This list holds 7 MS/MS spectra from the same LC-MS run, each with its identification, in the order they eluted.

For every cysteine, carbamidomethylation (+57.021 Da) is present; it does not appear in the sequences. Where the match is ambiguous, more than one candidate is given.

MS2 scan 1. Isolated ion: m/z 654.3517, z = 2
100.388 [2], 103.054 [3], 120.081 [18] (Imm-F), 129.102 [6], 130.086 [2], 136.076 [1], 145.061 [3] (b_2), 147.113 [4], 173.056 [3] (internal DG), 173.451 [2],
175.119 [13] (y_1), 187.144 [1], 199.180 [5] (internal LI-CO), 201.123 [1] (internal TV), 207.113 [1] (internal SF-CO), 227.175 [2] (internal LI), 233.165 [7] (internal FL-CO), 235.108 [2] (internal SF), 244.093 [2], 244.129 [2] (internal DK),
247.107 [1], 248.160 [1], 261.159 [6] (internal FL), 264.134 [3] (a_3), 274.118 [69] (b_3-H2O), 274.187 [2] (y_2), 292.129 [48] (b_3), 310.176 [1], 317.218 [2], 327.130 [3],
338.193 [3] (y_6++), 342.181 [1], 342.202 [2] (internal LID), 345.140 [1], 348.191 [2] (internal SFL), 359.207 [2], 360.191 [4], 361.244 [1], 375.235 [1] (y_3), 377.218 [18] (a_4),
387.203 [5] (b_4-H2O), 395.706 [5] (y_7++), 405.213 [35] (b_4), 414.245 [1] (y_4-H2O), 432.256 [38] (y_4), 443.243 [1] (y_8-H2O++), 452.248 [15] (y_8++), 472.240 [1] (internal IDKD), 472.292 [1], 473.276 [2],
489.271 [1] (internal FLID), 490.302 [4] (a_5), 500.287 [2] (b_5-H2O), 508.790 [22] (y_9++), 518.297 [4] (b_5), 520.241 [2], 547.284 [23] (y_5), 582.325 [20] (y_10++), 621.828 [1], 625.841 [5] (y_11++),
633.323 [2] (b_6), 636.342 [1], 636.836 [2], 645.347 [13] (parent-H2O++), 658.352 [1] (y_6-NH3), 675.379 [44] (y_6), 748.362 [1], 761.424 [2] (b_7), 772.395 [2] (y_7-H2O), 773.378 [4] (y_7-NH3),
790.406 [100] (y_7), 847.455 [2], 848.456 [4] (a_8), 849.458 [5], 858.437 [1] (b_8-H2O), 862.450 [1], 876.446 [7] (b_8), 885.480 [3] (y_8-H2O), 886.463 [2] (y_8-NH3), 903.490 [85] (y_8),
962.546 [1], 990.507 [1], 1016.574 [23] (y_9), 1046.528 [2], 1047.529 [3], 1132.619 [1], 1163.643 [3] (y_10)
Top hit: GSFLIDKDGTVR
Confidence: very strong, 99%
Intensity explained: 91%

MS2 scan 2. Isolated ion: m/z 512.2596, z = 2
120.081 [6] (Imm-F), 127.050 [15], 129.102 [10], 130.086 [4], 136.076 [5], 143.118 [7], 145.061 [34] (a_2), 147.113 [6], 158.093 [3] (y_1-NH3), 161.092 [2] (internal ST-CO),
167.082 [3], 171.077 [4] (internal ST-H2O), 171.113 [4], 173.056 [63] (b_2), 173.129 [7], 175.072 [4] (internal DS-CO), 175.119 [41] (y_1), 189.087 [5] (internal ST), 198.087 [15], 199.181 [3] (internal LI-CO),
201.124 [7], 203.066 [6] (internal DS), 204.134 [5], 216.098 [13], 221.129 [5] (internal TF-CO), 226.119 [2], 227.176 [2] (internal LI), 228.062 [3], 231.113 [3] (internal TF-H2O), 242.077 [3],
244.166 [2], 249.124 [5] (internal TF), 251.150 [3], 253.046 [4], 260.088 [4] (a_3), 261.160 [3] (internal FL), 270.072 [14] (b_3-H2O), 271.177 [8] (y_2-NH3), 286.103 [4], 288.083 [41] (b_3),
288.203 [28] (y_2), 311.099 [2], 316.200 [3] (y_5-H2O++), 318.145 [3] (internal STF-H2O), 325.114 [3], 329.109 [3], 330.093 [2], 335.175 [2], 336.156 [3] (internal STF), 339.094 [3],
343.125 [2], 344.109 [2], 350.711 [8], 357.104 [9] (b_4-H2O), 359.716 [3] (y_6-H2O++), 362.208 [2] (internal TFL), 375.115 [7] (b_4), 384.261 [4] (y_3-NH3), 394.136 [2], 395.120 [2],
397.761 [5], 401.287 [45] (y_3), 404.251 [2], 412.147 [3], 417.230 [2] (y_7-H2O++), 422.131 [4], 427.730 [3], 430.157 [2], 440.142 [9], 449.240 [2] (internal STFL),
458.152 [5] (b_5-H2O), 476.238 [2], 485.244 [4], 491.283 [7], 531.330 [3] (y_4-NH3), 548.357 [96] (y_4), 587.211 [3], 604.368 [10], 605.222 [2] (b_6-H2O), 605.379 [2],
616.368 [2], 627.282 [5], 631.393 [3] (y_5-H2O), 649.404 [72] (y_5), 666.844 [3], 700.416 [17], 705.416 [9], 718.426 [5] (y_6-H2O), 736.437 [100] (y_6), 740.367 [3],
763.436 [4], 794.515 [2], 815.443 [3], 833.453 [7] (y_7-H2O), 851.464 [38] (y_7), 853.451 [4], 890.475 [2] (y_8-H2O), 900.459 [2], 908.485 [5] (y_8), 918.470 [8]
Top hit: DGDSTFLIR
Confidence: very strong, 99%
Intensity explained: 72%
Another precursor seems to contribute: AVLLYEMGK/2 at m/z 512.28, with 147.113 is y_1, 171.113 is b_2, 204.134 is y_2, 335.175 is y_3, 627.282 is y_5, 740.367 is y_6, 853.451 is y_7

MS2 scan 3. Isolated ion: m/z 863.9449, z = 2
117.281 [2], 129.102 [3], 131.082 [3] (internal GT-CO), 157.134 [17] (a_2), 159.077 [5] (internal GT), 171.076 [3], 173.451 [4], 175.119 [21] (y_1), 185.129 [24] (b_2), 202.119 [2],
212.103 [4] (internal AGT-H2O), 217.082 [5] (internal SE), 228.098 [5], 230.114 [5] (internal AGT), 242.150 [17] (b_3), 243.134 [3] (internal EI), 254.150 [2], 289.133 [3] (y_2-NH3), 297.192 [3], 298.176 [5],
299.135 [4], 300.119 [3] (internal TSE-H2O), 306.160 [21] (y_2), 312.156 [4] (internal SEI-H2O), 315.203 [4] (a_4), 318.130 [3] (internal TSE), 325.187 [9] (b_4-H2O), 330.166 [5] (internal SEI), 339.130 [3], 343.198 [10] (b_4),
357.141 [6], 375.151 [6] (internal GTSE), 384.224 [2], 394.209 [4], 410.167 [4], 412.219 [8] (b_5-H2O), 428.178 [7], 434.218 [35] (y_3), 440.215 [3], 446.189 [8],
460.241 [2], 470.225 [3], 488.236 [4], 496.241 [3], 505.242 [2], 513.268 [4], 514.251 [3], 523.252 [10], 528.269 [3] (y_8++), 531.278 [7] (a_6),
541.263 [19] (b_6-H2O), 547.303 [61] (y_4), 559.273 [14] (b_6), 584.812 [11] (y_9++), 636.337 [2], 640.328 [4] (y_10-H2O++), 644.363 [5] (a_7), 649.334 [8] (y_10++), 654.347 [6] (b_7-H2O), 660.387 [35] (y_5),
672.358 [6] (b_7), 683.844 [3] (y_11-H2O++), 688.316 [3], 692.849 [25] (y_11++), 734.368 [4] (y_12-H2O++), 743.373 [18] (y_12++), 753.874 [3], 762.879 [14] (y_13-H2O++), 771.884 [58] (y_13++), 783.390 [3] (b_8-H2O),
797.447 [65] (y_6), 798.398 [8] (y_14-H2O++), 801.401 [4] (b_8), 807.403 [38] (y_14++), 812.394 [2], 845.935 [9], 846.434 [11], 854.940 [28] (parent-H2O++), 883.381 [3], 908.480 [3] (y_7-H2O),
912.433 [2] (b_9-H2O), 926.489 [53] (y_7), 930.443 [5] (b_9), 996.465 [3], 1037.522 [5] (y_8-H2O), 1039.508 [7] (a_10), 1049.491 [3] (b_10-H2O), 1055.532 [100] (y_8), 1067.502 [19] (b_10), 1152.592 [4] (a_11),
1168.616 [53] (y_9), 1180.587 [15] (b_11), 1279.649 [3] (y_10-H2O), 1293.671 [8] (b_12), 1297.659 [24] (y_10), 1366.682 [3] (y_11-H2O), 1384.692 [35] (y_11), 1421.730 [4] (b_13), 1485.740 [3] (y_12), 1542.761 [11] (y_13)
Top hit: LAGTSEIEEHILQMR
Confidence: very strong, 99%
Intensity explained: 88%

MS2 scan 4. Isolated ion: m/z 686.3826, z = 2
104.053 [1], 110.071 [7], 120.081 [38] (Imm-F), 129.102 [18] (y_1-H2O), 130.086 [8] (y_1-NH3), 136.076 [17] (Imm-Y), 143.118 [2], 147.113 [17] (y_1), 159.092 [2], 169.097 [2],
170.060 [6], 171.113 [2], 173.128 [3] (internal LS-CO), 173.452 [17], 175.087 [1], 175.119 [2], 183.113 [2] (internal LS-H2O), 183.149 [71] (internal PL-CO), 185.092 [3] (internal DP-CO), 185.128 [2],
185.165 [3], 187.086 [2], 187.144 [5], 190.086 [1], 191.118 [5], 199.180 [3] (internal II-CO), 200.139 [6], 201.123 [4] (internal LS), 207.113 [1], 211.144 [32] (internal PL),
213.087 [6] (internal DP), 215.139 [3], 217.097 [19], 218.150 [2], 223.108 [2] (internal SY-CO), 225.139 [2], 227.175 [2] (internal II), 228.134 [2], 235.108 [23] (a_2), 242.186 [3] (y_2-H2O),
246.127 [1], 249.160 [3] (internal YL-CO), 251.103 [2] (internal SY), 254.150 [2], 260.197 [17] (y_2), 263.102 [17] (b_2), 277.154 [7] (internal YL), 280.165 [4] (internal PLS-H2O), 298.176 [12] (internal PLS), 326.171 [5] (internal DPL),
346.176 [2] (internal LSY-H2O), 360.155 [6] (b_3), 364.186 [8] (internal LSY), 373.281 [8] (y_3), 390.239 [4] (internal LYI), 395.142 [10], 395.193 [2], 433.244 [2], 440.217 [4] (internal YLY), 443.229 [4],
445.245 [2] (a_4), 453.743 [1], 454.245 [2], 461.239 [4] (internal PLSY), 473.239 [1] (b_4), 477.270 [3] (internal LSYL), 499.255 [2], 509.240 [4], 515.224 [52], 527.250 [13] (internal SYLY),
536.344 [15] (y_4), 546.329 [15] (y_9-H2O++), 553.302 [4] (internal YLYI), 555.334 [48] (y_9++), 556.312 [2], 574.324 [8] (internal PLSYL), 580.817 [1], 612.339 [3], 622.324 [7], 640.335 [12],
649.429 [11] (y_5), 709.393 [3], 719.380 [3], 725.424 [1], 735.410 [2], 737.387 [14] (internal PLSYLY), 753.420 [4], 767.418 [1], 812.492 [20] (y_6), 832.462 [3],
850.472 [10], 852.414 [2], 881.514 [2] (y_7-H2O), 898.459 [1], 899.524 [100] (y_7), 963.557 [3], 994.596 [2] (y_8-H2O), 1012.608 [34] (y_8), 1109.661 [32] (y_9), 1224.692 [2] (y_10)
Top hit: FDPLSYLYIIK
Confidence: very strong, 99%
Intensity explained: 75%

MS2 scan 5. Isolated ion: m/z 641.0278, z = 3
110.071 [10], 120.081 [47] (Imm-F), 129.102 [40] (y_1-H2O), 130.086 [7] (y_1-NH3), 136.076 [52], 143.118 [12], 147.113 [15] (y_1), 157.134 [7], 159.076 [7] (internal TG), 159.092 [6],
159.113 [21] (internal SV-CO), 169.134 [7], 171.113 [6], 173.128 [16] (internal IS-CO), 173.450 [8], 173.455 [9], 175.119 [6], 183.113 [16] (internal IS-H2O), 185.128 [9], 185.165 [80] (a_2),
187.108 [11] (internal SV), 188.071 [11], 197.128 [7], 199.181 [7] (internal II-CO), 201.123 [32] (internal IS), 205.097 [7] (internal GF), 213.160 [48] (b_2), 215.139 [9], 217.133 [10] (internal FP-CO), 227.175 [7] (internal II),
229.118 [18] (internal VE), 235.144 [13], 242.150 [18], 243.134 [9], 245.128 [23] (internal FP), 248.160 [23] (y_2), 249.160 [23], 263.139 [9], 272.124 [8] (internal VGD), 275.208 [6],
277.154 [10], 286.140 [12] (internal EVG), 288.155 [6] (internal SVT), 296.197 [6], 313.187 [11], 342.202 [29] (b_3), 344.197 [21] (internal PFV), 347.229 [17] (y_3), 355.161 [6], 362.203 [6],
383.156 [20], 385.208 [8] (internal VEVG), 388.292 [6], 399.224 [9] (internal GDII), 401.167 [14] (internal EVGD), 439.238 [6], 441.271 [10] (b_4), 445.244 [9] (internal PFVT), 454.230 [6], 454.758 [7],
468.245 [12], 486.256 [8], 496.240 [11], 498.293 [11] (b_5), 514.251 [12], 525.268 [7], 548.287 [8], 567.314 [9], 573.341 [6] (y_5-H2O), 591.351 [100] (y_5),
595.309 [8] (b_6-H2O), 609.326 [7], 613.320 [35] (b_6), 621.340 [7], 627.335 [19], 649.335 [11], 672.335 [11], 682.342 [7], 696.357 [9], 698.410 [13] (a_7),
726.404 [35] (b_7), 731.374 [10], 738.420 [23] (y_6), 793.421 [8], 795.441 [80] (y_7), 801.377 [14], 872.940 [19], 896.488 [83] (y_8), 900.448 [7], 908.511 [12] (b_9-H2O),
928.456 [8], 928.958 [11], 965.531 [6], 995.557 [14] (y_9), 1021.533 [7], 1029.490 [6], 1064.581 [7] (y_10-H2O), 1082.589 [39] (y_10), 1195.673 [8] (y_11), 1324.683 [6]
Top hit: LVEVGDIISVTGFPFVTK
Confidence: very strong, 99%
Intensity explained: 65%

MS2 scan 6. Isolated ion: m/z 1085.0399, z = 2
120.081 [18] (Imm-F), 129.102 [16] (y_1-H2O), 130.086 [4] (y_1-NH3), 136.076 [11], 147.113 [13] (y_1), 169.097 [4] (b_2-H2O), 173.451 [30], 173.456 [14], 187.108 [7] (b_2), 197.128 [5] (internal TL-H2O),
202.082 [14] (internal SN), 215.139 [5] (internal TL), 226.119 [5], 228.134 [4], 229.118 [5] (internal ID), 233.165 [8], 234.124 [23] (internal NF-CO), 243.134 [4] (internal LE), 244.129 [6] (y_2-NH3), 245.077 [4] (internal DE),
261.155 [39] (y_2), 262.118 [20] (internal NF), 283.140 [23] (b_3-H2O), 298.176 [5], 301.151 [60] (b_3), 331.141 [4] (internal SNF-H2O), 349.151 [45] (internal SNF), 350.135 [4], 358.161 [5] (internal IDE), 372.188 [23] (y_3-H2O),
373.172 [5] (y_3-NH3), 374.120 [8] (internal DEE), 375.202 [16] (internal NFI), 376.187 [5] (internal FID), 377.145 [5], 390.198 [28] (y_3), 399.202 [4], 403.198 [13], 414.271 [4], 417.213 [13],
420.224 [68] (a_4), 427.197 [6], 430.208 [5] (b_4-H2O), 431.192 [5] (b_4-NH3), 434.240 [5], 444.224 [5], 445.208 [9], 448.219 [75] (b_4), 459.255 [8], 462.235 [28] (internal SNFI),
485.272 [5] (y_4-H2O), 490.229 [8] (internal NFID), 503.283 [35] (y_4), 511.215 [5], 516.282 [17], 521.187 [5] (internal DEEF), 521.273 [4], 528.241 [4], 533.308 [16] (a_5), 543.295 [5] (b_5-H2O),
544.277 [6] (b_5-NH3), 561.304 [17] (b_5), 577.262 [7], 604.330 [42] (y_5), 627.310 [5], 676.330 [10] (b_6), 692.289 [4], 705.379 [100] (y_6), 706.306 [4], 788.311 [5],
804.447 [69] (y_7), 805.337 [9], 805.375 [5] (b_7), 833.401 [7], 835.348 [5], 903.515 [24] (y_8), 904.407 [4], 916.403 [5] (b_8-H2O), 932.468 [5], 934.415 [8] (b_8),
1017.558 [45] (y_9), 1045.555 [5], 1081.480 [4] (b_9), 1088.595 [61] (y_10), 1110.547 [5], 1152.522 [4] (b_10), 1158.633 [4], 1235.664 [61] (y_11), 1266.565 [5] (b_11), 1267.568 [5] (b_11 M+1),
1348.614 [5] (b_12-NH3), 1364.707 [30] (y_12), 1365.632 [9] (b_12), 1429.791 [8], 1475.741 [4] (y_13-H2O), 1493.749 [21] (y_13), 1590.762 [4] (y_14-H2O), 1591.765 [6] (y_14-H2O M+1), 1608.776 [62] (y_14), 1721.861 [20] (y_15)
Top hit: VSNFIDEEFANVVTTLENK
Confidence: very strong, 99%
Intensity explained: 83%

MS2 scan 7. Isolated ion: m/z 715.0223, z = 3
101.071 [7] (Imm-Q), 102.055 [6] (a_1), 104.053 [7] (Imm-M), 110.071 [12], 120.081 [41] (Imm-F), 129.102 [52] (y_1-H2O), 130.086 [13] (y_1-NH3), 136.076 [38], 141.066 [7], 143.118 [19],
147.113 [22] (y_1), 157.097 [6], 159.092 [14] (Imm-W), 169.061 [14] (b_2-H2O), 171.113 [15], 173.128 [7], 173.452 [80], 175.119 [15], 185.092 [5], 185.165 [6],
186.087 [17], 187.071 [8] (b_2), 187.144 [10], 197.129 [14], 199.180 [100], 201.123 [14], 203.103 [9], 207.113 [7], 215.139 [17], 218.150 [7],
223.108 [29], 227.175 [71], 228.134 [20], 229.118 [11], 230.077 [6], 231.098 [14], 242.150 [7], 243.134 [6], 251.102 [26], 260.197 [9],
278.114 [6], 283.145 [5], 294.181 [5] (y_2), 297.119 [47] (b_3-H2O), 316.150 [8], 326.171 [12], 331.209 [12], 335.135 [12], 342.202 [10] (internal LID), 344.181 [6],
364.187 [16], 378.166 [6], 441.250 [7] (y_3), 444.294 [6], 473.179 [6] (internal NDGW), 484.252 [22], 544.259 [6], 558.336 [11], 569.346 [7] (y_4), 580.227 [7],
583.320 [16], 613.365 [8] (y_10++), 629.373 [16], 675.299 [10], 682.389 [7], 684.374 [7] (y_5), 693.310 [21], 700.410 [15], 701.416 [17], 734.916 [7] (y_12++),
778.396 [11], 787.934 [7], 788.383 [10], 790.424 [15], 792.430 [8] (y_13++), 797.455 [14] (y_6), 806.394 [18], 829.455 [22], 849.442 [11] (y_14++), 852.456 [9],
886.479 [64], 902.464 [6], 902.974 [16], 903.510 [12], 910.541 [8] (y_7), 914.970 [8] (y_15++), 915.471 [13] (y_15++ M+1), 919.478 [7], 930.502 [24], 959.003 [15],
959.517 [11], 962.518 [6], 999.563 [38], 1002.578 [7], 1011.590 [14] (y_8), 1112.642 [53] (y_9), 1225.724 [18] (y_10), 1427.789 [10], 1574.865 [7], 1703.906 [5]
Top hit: EGQMNDGWLTTLIDKFFK
Confidence: very strong, 99%
Intensity explained: 27%
Another precursor seems to contribute: IIITEFSDILIGFVVHEAK/3 at m/z 715.41, with 218.150 is y_2, 227.175 is b_2, 484.252 is y_4, 583.320 is y_5, 682.389 is y_6, 829.455 is y_7, 886.479 is y_8, 919.478 is b_8, 999.563 is y_9, 1427.789 is y_13, 1574.865 is y_14, 1703.906 is y_15

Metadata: Organisms in this study: Sulfurospirillum multivorans and Sulfurospirillum cavolei NBRC 109482. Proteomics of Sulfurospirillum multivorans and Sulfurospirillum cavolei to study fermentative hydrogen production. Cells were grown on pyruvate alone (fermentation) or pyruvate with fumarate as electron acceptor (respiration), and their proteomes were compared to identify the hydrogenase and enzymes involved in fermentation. Sample details: material: cells; extract: crude extract, short SDS gel cleanup. The proteins had been digested by trypsin. Measured on Orbitrap Fusion (HCD).